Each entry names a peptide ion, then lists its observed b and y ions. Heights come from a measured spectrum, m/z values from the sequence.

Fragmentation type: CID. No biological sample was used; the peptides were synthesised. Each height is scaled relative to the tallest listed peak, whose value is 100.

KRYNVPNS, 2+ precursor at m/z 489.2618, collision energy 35
[
220.09;4 "y2+"
281.66;2 "b4++"
285.20;2 "b2+"
317.15;62 "y3+"
331.19;2 "b5++"
379.72;10 "b6++"
416.21;5 "y4+"
425.21;2 "y7++"
436.74;37 "b7++"
448.27;1 "b3+"
562.31;7 "b4+"
661.38;100 "b5+"
758.43;2 "b6+"
849.42;3 "y7+"
]

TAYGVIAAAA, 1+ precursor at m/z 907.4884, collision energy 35
[
416.25;2 "y5+"
492.25;2 "b5+"
572.34;2 "y7+"
605.33;8 "b6+"
676.37;12 "b7+"
735.40;3 "y8+"
747.40;36 "b8+"
806.44;2 "y9+"
818.44;100 "b9+"
]

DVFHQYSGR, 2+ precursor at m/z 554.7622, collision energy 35
[
175.12;5 "y1+"
215.10;8 "b2+"
232.14;3 "y2+"
319.17;11 "y3+"
362.17;2 "b3+"
374.18;70 "y6++"
439.20;8 "b7++"
447.71;100 "y7++"
482.24;51 "y4+"
497.25;30 "y8++"
499.23;20 "b4+"
610.29;80 "y5+"
627.29;17 "b5+"
747.35;49 "y6+"
790.35;6 "b6+"
877.38;3 "b7+"
894.42;18 "y7+"
934.41;6 "b8+"
]

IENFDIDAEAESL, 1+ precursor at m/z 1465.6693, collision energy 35
[
619.27;5 "b5+"
732.36;11 "b6+"
734.32;11 "y7+"
847.38;18 "b7+"
918.42;20 "b8+"
962.43;3 "y9+"
1047.46;62 "b9+"
1118.50;54 "b10+"
1223.54;9 "y11+"
1247.54;100 "b11+"
1334.57;64 "b12+"
1352.59;3 "y12+"
]

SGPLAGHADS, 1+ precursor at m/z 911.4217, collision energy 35
[
426.23;2 "b5+"
429.17;17 "y4+"
486.19;21 "y5+"
557.23;23 "y6+"
620.32;46 "b7+"
670.32;4 "y7+"
691.35;77 "b8+"
767.37;42 "y8+"
806.38;100 "b9+"
824.39;6 "y9+"
]